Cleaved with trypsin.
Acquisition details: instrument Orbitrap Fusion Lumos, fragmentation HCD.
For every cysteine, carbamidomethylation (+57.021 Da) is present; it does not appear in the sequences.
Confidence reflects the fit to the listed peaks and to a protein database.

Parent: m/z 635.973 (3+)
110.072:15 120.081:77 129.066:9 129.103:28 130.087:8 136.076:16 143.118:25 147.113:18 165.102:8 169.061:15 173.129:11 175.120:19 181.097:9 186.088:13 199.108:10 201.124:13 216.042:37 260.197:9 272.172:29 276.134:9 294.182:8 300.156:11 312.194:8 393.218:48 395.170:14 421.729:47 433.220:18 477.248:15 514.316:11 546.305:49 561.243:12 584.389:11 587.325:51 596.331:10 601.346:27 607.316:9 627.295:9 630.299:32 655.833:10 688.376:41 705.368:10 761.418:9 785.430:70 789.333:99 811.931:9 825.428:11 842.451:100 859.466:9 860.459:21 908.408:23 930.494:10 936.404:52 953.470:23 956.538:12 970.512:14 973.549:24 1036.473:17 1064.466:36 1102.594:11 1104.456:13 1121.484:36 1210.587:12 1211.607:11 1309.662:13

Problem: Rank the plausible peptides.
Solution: RFELY(ph)FQGPSSNKPR
Assignment confidence: 0.99

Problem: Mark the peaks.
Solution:
* 842.451 = y(8)
* 789.333 = b(5)
* 120.081 = F immonium
* 785.430 = y(7)
* 936.404 = b(6)
* 546.305 = b(4)
* 393.218 = y(7)^2
* 421.729 = y(8)^2
* 688.376 = y(6)
* 216.042 = Y(ph) immonium
* 1121.484 = b(8)
* 1064.466 = b(7)
* 630.299 = precursor-NH3^3
* 272.172 = y(2)
* 601.346 = y(5)
* 908.408 = a(6)
* 175.120 = y(1)
* 433.220 = b(3)
* 1036.473 = a(7)
* 136.076 = Y immonium
* 477.248 = y(9)-NH3^2
* 970.512 = y(9)
* 395.170 = b(5)^2
* 1104.456 = b(8)-NH3
* 186.088 = int. QG
* 561.243 = b(8)^2
* 514.316 = y(4)
* 825.428 = y(8)-NH3
* 276.134 = int. FQ

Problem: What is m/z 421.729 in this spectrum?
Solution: That's y(8)^2 at m/z 421.729, in other words the last 8 residues (GPSSNKPR), charge 2+.

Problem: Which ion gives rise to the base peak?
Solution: At m/z 842.451 the ion is y(8), which denotes the last 8 residues (GPSSNKPR), charge 1+.

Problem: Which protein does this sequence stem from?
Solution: DNA replication licensing factor MCM7 (MCM7, P33993), residues 133 to 147.

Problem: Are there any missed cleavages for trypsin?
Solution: Yes, 1: after R1.